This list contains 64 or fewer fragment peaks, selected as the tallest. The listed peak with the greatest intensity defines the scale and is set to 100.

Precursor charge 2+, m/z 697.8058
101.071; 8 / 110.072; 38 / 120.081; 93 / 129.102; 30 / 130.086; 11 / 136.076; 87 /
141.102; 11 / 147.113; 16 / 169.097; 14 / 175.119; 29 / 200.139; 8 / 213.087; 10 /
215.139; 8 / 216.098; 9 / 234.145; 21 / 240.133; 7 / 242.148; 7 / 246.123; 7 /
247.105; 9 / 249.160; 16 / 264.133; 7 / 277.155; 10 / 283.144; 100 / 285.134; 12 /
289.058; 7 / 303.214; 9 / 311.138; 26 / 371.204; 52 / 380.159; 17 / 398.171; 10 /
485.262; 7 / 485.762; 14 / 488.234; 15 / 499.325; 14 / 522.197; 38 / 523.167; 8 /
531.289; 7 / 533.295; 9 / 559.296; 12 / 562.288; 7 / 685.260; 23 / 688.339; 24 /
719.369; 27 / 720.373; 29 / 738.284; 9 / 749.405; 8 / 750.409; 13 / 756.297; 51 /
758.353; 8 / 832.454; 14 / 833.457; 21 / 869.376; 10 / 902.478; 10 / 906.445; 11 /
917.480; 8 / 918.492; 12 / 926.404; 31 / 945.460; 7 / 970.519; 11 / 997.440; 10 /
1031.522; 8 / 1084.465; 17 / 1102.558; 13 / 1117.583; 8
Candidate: FYSAGLAYC[Trioxidation]HSK
ID confidence: highly likely
Mass error: -0.1 ppm; Explained intensity: 59%; Backbone bonds with an ion: 10 of 11; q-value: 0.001; Neutral mass: 1393.597 Da
Identified fragments: H immonium 110.072; F immonium 120.081; y1-H2O 129.102; y1-NH3 130.086; Y immonium 136.076; y1 147.113; internal SAG 216.098; y2 234.145; internal AGL 242.148; a2 283.144; internal C[Trioxidation]H 289.058; b2 311.138; y3 371.204; b3-H2O 380.159; b3 398.171; y4 522.197; y5 685.260; y6-H2O 738.284; y6 756.297; y7 869.376; y8 926.404; y9 997.440; y10 1084.465

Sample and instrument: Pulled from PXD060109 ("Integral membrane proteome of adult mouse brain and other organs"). Origin (species): Mus musculus. Sample details: genotype: wild type; material: intestine; extract: integral membrane fraction (carbonate-extracted); time: adult. Proteins were proteolysed with trypsin.